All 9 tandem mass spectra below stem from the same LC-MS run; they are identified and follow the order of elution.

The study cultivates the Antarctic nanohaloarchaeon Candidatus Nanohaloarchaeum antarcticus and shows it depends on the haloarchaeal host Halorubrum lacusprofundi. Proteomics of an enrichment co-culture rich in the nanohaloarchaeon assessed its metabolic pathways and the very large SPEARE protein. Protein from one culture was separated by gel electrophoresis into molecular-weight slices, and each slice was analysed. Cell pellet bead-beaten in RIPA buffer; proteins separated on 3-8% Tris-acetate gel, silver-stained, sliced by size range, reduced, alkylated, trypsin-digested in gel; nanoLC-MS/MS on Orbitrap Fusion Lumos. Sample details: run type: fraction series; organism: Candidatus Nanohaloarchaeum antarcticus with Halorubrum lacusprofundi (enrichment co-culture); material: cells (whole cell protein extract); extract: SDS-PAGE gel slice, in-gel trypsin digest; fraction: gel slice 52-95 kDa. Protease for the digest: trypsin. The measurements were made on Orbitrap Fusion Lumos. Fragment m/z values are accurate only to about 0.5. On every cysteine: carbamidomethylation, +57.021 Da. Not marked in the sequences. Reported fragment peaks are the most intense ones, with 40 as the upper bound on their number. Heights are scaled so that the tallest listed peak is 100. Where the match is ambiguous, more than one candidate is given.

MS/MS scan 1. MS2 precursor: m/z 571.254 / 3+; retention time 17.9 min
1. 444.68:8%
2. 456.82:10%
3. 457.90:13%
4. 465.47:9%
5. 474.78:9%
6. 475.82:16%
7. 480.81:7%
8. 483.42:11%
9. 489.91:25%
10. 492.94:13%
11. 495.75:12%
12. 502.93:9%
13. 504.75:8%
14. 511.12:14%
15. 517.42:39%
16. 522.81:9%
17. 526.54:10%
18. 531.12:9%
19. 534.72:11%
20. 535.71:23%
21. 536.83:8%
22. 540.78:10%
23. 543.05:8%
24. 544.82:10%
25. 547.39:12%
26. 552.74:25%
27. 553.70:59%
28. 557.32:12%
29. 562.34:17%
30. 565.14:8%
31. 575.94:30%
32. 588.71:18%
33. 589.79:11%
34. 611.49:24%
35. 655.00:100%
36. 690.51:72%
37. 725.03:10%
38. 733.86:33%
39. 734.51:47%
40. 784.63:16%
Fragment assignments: 547.39 y_9++, 575.94 y_10++ +G, 611.49 y_11++ +A, 655.00 y_12++ +S, 690.51 y_13++ +A, 733.86 y_14++ +S, 784.63 y_15++ +T, 562.34 b_7, 526.54 b_12++, 480.81 y_8-H2O++, 489.91 y_8++ or y_14+++
First choice: GSTSASAGDTSESRQDR - confident, 99%

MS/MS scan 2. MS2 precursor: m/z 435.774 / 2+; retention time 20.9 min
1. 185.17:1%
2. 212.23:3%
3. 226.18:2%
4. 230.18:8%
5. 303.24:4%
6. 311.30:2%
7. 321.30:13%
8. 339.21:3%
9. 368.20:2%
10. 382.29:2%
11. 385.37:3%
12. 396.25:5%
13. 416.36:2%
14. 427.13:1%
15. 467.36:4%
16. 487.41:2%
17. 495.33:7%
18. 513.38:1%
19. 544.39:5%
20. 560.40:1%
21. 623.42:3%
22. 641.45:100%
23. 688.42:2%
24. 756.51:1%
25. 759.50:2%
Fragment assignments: 303.24 y_3 +GVK, 416.36 y_4 +I, 544.39 y_6 +GA, 641.45 y_7 +P, 321.30 y_7++, 385.37 y_8++ +K, 230.18 b_2 +TK, 623.42 y_7-H2O, 212.23 b_2-H2O
First choice: TKPGAIGVK - confident, 99%

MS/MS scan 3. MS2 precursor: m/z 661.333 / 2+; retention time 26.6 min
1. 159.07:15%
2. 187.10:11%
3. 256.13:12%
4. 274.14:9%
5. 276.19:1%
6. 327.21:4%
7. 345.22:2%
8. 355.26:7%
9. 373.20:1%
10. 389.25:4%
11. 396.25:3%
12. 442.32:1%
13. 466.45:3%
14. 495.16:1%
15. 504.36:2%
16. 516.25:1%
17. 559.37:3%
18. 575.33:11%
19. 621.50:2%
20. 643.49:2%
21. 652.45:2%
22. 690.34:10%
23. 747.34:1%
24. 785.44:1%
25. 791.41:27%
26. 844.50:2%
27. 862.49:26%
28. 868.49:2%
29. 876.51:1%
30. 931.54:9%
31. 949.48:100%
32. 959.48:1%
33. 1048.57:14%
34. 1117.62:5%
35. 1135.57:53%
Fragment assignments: 276.19 y_2 +TR, 389.25 y_3 +I, 504.36 y_4 +D, 575.33 y_5 +A, 690.34 y_6 +D, 791.41 y_7 +T, 396.25 y_7++, 862.49 y_8 +A, 949.48 y_9 +S, 1048.57 y_10 +V, 1135.57 y_11 +S, 187.10 b_2 +SV, 274.14 b_3 +S, 373.20 b_4 +V, 747.34 b_8, 844.50 y_8-H2O, 931.54 y_9-H2O, 466.45 y_9-H2O++, 1117.62 y_11-H2O, 559.37 y_11-H2O++, 256.13 b_3-H2O, 355.26 b_4-H2O, 159.07 a_2
First choice: SVSVSATDADITR - confident, 99%

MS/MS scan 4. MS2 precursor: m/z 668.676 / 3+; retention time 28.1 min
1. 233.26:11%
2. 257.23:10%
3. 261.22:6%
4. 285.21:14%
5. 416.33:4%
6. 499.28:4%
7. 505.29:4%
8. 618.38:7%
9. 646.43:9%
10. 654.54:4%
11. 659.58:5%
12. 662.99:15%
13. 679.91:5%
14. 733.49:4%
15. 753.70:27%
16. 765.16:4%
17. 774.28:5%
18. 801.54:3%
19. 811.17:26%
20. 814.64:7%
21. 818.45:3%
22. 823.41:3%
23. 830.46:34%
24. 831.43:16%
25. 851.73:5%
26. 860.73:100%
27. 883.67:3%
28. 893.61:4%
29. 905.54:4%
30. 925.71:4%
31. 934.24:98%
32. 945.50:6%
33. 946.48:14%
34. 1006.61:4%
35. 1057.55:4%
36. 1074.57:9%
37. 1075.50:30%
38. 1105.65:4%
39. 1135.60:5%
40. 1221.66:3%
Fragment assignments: 905.54 y_9, 1006.61 y_10 +T, 1135.60 y_11 +E, 753.70 y_14++ +TIR, 811.17 y_15++ +D, 860.73 y_16++ +V, 934.24 y_17++ +F, 285.21 b_2 +HF, 499.28 b_4 +VD, 679.91 b_12++, 823.41 b_15++ +TSV, 830.46 y_8-H2O, 257.23 a_2, 646.43 y_6 or y_12++, 662.99 p-H2O+++, 831.43 y_8-H2O M+1
First choice: HFVDTIRETGSDTSVIAR - confident, 99%

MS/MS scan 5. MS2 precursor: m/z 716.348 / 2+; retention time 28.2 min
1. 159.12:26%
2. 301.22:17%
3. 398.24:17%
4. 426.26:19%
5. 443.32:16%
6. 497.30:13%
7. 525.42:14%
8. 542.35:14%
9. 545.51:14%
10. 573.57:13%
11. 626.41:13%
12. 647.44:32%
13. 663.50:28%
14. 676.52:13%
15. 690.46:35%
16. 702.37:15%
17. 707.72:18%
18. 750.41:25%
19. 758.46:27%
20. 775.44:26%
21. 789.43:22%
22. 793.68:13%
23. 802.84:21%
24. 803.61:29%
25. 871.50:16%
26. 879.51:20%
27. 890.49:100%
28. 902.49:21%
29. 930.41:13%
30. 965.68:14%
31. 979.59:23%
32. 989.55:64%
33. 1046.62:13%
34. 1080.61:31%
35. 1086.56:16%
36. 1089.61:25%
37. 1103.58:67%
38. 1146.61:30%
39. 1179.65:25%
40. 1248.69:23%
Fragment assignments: 647.44 y_6, 775.44 y_7 +Q, 890.49 y_8 +D, 989.55 y_9 +V, 1103.58 y_10 +N, 443.32 b_4, 542.35 b_5 +V, 758.46 y_7-NH3, 1086.56 y_10-NH3, 426.26 b_4-NH3, 525.42 b_5-NH3, 301.22 a_3, 707.72 p-H2O++, 159.12 imm(W)
First choice: AAWNVDQGNDITK - fairly confident, 90%

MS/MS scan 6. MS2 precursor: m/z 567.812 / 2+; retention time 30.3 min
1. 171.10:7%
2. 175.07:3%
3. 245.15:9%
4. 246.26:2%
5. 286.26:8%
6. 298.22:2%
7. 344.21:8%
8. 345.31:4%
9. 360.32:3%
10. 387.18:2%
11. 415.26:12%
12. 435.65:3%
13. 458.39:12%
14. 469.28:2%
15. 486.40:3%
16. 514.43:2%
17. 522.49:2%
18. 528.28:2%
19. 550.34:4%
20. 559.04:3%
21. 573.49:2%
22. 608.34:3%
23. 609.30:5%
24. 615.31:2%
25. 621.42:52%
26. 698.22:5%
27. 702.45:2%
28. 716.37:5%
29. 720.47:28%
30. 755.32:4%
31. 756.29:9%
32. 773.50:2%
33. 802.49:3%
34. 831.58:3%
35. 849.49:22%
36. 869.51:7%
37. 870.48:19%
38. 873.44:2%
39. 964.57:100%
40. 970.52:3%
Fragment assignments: 175.07 y_1 +R, 345.31 y_3 +VA, 458.39 y_4 +I, 621.42 y_5 +Y, 720.47 y_6 +V, 849.49 y_7 +E, 964.57 y_8 +D, 171.10 b_2 +AV, 286.26 b_3 +D, 415.26 b_4 +E, 514.43 b_5 +V, 702.45 y_6-H2O, 831.58 y_7-H2O, 387.18 a_4, 486.40 a_5, 559.04 p-H2O++
First choice: AVDEVYIVAR - confident, 99%

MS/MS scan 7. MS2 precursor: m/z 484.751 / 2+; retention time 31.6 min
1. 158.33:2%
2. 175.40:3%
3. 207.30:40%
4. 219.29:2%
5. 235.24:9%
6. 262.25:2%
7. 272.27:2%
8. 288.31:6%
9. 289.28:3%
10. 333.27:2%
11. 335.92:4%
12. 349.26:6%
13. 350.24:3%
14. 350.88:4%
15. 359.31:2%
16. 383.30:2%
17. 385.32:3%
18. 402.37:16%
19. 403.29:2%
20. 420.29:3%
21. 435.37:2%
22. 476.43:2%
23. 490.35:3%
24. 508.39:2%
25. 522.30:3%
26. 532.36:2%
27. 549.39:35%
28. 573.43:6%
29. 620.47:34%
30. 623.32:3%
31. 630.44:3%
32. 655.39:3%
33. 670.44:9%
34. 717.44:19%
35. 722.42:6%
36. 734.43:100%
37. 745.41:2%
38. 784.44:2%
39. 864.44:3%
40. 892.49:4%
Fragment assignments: 289.28 y_2 +NR, 402.37 y_3 +L, 549.39 y_4 +F, 620.47 y_5 +A, 734.43 y_6 +N, 235.24 b_2 +SF, 349.26 b_3 +N, 420.29 b_4 +A, 272.27 y_2-NH3, 385.32 y_3-NH3, 532.36 y_4-NH3, 717.44 y_6-NH3, 864.44 y_7-NH3, 207.30 a_2
First choice: SFNAFLNR - confident, 99%

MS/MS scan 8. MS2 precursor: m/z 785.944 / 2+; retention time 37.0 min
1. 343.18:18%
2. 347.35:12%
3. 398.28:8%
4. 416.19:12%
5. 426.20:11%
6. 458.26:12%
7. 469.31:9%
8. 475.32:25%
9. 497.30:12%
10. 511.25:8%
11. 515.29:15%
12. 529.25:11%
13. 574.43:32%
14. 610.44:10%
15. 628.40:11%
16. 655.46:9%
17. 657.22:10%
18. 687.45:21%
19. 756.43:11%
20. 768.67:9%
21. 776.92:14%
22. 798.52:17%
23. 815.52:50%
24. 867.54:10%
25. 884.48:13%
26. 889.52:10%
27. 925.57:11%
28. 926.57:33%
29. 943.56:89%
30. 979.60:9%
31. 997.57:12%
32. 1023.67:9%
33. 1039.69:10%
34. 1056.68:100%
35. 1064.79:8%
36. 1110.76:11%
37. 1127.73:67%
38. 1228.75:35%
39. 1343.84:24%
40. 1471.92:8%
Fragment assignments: 347.35 y_3 +TVK, 475.32 y_4 +Q, 574.43 y_5 +V, 687.45 y_6 +I, 815.52 y_7 +Q, 943.56 y_8 +Q, 1056.68 y_9 +L, 1127.73 y_10 +A, 1228.75 y_11 +T, 1343.84 y_12 +D, 1471.92 y_14 +GA, 343.18 b_4, 515.29 b_6 +TA, 628.40 b_7 +L, 756.43 b_8 +Q, 884.48 b_9 +Q, 997.57 b_10 +I, 458.26 y_4-NH3, 798.52 y_7-NH3, 925.57 y_8-H2O, 926.57 y_8-NH3, 1039.69 y_9-NH3, 1110.76 y_10-NH3, 426.20 b_5-H2O, 497.30 b_6-H2O, 610.44 b_7-H2O, 867.54 b_9-NH3, 979.60 b_10-H2O, 416.19 a_5, 776.92 p-H2O++
First choice: VGADTALQQIVQTVK - confident, 99%

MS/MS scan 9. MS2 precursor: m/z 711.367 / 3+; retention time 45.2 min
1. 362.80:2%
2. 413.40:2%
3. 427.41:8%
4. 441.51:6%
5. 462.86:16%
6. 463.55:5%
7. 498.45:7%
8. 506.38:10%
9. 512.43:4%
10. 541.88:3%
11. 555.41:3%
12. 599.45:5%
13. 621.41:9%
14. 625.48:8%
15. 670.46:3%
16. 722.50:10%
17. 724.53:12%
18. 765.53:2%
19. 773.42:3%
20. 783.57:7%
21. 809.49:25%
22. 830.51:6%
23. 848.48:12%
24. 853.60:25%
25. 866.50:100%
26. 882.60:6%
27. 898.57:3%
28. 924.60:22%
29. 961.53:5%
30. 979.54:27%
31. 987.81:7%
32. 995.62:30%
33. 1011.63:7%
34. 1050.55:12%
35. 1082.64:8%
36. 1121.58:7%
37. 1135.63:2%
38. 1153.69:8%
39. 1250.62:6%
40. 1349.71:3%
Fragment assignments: 621.41 y_5, 722.50 y_6 +T, 809.49 y_7 +S, 866.50 y_8 +G, 979.54 y_9 +L, 1050.55 y_10 +A, 1121.58 y_11 +A, 1250.62 y_12 +E, 1349.71 y_13 +V, 987.81 y_19++, 599.45 b_6, 670.46 b_7 +A, 783.57 b_8 +L, 882.60 b_9 +V, 1011.63 b_10 +E, 1082.64 b_11 +A, 541.88 b_11++, 1153.69 b_12 +A, 848.48 y_8-H2O, 961.53 y_9-H2O, 765.53 b_8-H2O, 1135.63 b_12-H2O, 506.38 y_4 or b_10++
First choice: ASPPFVALVEAALGSTDTTER - confident, 99%